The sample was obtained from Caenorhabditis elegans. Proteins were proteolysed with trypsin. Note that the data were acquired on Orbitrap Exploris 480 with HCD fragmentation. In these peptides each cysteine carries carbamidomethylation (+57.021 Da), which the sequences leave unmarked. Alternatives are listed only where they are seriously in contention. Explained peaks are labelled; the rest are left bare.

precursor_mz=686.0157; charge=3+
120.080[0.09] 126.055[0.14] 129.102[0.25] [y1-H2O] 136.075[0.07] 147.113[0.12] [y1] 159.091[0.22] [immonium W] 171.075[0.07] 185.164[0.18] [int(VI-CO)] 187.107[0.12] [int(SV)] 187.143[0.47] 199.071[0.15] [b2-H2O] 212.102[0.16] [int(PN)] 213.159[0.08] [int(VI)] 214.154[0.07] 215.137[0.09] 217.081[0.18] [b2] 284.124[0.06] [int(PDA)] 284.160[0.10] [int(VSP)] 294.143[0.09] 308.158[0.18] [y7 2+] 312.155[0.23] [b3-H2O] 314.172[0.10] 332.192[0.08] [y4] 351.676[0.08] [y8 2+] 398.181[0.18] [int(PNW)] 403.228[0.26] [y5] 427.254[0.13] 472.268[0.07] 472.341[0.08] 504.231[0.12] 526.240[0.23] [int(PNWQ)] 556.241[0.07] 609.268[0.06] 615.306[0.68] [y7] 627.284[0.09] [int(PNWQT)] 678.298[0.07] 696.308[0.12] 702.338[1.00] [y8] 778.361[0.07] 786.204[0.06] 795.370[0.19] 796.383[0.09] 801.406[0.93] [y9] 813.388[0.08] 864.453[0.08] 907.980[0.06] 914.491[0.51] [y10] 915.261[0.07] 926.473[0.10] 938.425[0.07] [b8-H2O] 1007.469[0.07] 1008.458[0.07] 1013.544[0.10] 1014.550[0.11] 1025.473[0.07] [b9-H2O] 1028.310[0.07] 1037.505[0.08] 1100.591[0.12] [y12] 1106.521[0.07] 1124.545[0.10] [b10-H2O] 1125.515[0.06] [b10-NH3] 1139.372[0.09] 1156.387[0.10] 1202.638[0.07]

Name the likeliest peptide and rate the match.
ESIPNWQTSVIVSPDAGGAK
Conf.: 0.99

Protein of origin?
ribose-phosphate diphosphokinase (prps-1, Q6AHR3), residues 284 to 303.